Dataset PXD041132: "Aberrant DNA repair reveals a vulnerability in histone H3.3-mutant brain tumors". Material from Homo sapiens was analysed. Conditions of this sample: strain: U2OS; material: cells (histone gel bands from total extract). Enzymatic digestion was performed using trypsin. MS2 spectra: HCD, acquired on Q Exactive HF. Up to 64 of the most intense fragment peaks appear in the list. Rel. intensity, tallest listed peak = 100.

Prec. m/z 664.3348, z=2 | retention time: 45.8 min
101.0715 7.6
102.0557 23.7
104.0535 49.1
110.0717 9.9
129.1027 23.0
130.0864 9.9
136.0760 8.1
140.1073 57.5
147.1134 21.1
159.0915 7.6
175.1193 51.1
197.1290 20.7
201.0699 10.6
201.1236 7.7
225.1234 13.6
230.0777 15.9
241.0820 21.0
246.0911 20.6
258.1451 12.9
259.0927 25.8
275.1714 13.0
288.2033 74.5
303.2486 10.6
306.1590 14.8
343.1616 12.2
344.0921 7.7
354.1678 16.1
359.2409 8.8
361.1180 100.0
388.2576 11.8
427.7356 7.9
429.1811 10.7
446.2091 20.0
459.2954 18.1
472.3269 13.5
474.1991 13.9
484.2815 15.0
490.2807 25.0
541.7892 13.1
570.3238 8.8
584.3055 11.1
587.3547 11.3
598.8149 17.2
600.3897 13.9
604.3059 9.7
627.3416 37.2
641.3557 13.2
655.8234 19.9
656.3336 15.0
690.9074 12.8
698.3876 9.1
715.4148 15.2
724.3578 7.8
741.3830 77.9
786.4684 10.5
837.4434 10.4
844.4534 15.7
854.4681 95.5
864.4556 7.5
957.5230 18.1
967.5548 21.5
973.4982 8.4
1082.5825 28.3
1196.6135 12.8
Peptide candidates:
* MNDILNHK[Propionyl]MR (highly likely)
PTMs: propionylation on K8
Molecular formula: C55H94N18O16S2
Calculated monoisotopic mass: 1326.6537 Da
Backbone bonds with an ion: 9 of 9
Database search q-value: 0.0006
Species: Homo sapiens
Observed mass: 1326.655 Da
Order not shown by the fragments: none
Assigned peaks:
101.0715 7.6 [unknown]
102.0557 23.7 [unknown]
104.0535 49.1 [immonium M]
110.0717 9.9 [immonium H]
129.1027 23.0 [unknown]
130.0864 9.9 [unknown]
136.0760 8.1 [unknown]
140.1073 57.5 [unknown]
147.1134 21.1 [unknown]
159.0915 7.6 [unknown]
175.1193 51.1 [y1]
197.1290 20.7 [unknown]
201.0699 10.6 [unknown]
201.1236 7.7 [unknown]
225.1234 13.6 [unknown]
230.0777 15.9 [int. ND]
241.0820 21.0 [unknown]
246.0911 20.6 [b2]
258.1451 12.9 [unknown]
259.0927 25.8 [unknown]
275.1714 13.0 [unknown]
288.2033 74.5 [unknown]
303.2486 10.6 [unknown]
306.1590 14.8 [y2]
343.1616 12.2 [int. NDI]
344.0921 7.7 [b3-17]
354.1678 16.1 [unknown]
359.2409 8.8 [unknown]
361.1180 100.0 [b3]
388.2576 11.8 [unknown]
427.7356 7.9 [y6^2]
429.1811 10.7 [unknown]
446.2091 20.0 [a4]
459.2954 18.1 [unknown]
472.3269 13.5 [unknown]
474.1991 13.9 [b4]
484.2815 15.0 [y7^2]
490.2807 25.0 [y3]
541.7892 13.1 [y8^2]
570.3238 8.8 [unknown]
584.3055 11.1 [unknown]
587.3547 11.3 [unknown]
598.8149 17.2 [y9^2]
600.3897 13.9 [unknown]
604.3059 9.7 [unknown]
627.3416 37.2 [y4]
641.3557 13.2 [unknown]
655.8234 19.9 [p-17^2]
656.3336 15.0 [unknown]
690.9074 12.8 [unknown]
698.3876 9.1 [unknown]
715.4148 15.2 [unknown]
724.3578 7.8 [y5-17]
741.3830 77.9 [y5]
786.4684 10.5 [unknown]
837.4434 10.4 [y6-17]
844.4534 15.7 [unknown]
854.4681 95.5 [y6]
864.4556 7.5 [unknown]
957.5230 18.1 [unknown]
967.5548 21.5 [y7]
973.4982 8.4 [unknown]
1082.5825 28.3 [y8]
1196.6135 12.8 [y9]